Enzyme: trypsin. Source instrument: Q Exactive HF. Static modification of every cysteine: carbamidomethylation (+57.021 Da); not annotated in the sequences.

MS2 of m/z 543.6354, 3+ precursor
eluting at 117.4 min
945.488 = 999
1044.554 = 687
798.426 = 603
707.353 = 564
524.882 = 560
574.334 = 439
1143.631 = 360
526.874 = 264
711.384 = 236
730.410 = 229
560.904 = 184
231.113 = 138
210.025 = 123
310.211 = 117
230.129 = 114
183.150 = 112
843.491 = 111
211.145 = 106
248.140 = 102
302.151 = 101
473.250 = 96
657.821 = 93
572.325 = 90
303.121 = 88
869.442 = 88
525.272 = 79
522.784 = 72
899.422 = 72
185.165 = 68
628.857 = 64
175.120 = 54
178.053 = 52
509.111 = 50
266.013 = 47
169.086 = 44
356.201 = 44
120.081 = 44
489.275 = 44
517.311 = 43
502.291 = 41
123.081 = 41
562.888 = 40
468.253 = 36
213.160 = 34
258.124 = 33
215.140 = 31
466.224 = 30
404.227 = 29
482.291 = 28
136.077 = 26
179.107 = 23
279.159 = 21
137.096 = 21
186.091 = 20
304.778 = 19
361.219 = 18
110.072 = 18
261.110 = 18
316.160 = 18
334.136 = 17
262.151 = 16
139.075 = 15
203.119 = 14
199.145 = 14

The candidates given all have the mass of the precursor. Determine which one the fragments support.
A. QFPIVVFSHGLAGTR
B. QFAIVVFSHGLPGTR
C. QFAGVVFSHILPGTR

Answer: A
b and y ions matched to peaks: 14 for A, 1 for B and 1 for C.

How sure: very high, 99%
Labelled peaks: 110.07 -> imm(H); 120.08 -> imm(F); 175.12 -> y(1); 183.15 -> internal PI-28; 185.17 -> internal IV-28; 199.15 -> internal VV; 211.15 -> internal PI; 213.16 -> internal IV; 248.14 -> a(2); 258.12 -> b(2)-18; 279.16 -> y(6)-17^2; 310.21 -> internal PIV; 316.16 -> y(3)-17; 356.20 -> y(7)^2; 404.23 -> y(4); 473.25 -> y(9)^2; 517.31 -> y(5); 522.78 -> y(10)^2; 572.33 -> y(11)^2; 574.33 -> y(6); 628.86 -> y(12)^2; 711.38 -> y(7); 798.43 -> y(8); 945.49 -> y(9); 1044.55 -> y(10); 1143.63 -> y(11)